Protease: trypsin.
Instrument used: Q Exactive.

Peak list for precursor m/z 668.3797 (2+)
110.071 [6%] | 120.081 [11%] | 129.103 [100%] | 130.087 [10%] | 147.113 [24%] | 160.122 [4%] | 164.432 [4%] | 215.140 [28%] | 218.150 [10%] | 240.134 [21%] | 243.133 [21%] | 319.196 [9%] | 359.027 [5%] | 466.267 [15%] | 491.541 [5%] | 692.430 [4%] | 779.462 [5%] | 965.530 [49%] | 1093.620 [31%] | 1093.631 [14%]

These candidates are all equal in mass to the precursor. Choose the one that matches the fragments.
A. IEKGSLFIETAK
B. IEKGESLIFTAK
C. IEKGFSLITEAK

IEKGESLIFTAK, option B.

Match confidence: 0.99
Ions assigned: 147.113 y1, 218.150 y2, 319.196 y3, 466.267 y4, 692.430 y6, 779.462 y7, 965.530 y9, 1093.620 y10, 243.133 b2, 129.103 y1-H2O, 130.087 y1-NH3, 215.140 a2, 120.081 imm. F